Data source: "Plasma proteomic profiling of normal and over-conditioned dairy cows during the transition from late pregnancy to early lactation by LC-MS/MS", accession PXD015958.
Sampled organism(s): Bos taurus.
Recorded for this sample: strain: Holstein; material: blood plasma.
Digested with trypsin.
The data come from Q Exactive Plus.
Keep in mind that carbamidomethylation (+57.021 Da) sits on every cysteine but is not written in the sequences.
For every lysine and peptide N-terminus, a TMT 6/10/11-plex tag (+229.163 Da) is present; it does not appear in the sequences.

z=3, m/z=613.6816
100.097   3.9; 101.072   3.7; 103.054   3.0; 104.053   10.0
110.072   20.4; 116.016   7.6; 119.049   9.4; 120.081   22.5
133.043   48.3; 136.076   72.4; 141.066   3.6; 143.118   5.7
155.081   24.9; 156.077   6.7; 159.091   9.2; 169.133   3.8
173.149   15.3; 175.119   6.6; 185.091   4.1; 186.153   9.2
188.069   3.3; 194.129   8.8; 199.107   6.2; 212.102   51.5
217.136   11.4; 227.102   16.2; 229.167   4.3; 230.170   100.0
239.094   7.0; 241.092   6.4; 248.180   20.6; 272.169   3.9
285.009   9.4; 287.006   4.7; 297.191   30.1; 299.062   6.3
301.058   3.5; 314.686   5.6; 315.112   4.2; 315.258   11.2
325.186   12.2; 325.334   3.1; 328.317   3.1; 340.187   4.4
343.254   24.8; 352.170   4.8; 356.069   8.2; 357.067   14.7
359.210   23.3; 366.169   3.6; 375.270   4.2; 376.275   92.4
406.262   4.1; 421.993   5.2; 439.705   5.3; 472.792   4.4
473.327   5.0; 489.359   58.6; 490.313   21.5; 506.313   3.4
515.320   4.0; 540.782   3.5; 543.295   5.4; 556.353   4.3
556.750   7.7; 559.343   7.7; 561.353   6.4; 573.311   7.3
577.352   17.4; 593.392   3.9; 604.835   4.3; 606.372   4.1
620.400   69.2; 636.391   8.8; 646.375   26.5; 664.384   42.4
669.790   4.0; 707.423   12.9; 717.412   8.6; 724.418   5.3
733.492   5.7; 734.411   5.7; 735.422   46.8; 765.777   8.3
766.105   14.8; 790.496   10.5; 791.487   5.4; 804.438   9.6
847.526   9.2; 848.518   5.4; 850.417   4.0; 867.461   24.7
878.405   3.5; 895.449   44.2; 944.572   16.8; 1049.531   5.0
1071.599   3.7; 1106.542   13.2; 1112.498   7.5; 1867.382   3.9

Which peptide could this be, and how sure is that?
LFSSACPGGIMLK (0.99)

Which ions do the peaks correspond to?
mz,ion
104.053,M immonium
120.081,F immonium
133.043,C(cam) immonium
212.102,internal-PGG
230.170,intact tag
315.112,internal-CPG
315.258,a1
325.186,internal-PGGI
343.254,b1
376.275,y1
472.792,y7^2
489.359,y2
559.343,b3-18
577.352,b3
620.400,y3
636.391,a4
646.375,b4-18
664.384,b4
707.423,a5
717.412,b5-18
733.492,y4
735.422,b5
790.496,y5
847.526,y6
867.461,a6
895.449,b6
944.572,y7
1049.531,b8
1106.542,b9

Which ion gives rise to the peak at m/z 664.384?
m/z 664.384: b4, the first 4 residues (LFSS), charge 1+.

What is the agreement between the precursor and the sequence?
Computed m/z 613.6806, giving +1.6 ppm error.

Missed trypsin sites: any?
The peptide contains none.

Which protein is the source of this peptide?
Apolipoprotein M (APOM, F1MYX2), residues 151 to 163.